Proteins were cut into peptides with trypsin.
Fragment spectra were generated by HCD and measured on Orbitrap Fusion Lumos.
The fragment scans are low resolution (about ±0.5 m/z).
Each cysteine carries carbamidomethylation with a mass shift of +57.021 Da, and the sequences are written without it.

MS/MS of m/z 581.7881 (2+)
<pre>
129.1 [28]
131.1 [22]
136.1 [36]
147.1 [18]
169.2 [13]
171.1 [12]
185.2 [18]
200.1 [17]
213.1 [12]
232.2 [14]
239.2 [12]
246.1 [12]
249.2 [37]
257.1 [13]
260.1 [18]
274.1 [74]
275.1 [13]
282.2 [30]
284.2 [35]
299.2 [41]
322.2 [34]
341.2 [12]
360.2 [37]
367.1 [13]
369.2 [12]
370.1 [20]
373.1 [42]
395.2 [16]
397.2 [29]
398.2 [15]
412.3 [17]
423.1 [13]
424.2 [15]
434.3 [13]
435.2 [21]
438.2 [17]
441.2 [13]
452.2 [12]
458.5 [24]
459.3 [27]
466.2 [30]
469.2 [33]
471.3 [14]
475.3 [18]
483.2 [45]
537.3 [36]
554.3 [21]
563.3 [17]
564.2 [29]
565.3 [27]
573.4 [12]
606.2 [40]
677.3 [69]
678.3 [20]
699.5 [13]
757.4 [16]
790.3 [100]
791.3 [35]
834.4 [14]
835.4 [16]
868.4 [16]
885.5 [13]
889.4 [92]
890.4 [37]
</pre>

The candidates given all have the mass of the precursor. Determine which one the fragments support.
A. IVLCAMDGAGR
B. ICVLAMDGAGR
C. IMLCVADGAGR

B
Matched b and y ions stand at 6 for A, 9 for B and 5 for C.

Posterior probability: 99%
Peak assignments:
232.2 → y2
246.1 → a2
274.1 → b2
360.2 → y4
373.1 → b3
475.3 → y5
606.2 → y6
677.3 → y7
678.3 → y7 M+1
790.3 → y8
791.3 → y8 M+1
889.4 → y9
890.4 → y9 M+1